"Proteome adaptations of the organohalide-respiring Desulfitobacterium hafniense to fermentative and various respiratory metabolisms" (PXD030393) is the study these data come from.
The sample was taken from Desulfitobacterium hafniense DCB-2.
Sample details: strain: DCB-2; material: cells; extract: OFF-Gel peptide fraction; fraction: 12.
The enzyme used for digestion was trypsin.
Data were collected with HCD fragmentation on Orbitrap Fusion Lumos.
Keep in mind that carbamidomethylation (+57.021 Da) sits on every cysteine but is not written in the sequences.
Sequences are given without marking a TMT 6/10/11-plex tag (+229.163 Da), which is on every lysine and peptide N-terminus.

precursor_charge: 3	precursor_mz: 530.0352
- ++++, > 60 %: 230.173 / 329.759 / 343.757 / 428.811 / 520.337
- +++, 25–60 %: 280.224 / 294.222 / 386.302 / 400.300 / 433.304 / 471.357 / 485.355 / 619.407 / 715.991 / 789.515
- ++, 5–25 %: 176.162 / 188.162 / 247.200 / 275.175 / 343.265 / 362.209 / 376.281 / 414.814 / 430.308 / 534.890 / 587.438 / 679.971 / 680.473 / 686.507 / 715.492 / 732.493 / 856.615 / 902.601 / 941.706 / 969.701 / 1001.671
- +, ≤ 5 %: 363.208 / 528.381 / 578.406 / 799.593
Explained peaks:
376.281  y1
433.304  y2
520.337  y3
619.407  y4
732.493  y5
789.515  y6
902.601  y7
1001.671  y8
587.438  b1
294.222  b1^2
686.507  b2
343.757  b2^2
799.593  b3
400.300  b3^2
856.615  b4
428.811  b4^2
969.701  b5
485.355  b5^2
534.890  b6^2
578.406  b7^2
941.706  a5
230.173  whole tag
Best candidate: KVIGIVSGK
Probability: 99%
PTMs: only the fixed ones | Formula: C65[13C]12H137N14[15N]3O17 | Matched intensity: 66% | Bonds covered: 8 of 8 | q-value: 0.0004 | Protein: Iron-sulfur cluster carrier protein (Dhaf_1985, B8FRB0) | Organism: Desulfitobacterium hafniense | Observed mass: 1587.084 Da | Order not shown by the fragments: none